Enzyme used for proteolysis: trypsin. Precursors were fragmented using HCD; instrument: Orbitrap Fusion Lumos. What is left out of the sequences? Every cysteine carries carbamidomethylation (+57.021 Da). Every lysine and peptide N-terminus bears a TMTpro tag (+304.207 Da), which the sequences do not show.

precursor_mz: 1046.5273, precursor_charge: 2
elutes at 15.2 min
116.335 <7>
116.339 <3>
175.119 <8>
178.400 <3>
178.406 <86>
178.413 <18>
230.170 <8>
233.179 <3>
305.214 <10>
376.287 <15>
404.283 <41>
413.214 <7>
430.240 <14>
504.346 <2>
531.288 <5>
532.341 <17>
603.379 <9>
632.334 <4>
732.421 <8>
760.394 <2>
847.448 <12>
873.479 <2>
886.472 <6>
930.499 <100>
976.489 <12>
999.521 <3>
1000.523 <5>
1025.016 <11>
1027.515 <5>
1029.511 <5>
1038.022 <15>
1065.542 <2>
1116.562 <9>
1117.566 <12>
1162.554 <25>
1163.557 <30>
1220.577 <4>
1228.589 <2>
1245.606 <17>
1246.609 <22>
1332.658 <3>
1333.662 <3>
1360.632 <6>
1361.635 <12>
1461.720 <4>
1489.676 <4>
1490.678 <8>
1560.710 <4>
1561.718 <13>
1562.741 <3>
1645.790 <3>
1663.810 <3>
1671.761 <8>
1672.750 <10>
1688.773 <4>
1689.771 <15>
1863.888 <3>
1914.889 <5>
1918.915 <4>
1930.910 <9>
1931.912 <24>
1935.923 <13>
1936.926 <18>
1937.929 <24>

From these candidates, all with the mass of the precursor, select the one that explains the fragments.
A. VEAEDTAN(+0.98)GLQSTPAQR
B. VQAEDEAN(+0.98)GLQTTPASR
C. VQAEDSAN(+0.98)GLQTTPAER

Answer: B (VQAEDEAN(+0.98)GLQTTPASR). b and y ions with a match: 3 for A, 21 for B and 11 for C.

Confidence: 99%
Annotated peaks: y9 at 930.499; b1 at 404.283; b8 M+1 at 1163.557; b8 at 1162.554; y12 M+1 at 1246.609; y12 at 1245.606; b2 at 532.341; a1 at 376.287; precursor-17^2 at 1038.022; y4 at 430.240; b5 at 847.448; b6 at 976.489; tag ion at 305.214; b3 at 603.379; y11 at 1116.562; y1 at 175.119; b4 at 732.421; y4-17 at 413.214; y13 at 1360.632; y5 at 531.288; y10-18 at 1027.515; b7-18 at 1029.511; y14 at 1489.676; y6 at 632.334; y15 at 1560.710; y16 at 1688.773; b10 M+1 at 1333.662; b10 at 1332.658; b13-17 at 1645.790; y7 at 760.394; y12-17 at 1228.589; a2 at 504.346; y8 at 873.479